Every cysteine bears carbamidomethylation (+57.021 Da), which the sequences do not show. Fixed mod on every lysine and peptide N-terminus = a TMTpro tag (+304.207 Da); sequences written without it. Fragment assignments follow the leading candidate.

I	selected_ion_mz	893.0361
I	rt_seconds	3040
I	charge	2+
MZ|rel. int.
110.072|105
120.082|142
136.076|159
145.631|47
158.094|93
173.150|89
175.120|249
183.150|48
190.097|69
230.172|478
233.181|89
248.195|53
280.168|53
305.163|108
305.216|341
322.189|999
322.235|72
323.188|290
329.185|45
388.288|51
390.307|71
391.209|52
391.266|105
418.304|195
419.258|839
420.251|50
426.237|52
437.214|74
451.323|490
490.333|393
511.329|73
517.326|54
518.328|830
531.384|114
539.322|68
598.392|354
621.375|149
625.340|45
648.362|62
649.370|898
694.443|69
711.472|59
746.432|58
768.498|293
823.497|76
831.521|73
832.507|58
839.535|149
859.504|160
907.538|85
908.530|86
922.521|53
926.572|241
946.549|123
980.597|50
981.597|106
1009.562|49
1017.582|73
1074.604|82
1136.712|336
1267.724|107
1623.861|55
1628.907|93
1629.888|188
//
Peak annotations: 120.082: immonium F, 305.216: cleaved tag, 329.185: int. LSAG, 391.266: a1, 419.258: b1, 426.237: int. PLSAG, 451.323: y1, 490.333: a2, 511.329: y7-H2O²⁺, 518.328: b2, 539.322: int. PLSAGL, 598.392: y2, 621.375: a3, 649.370: b3, 694.443: y3-NH3, 711.472: y3, 746.432: b4, 768.498: y4, 839.535: y5, 859.504: b5, 926.572: y6, 946.549: b6, 1017.582: b7, 1074.604: b8, 1136.712: y8, 1267.724: y9
First choice: NVMPLSAGLFK [0.99]
Modifications: only the fixed ones
Calculated mass: 1784.0516 Da
Precursor mass error: +3.4 ppm
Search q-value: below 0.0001
From protein: Ryanodine receptor 2 (Ryr2, E9Q401)
Position in protein: 1563-1573
Species: Mus musculus
Measured neutral mass: 1784.058 Da
Residues the ladder does not order: none

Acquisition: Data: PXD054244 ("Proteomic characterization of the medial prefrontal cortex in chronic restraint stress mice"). The sample under study is from Mus musculus. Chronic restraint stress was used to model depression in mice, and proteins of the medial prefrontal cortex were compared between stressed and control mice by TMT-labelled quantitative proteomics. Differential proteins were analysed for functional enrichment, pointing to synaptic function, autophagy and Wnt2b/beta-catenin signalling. Sample details: material: medial prefrontal cortex. Digestion: trypsin. Instrument | Orbitrap Fusion Lumos.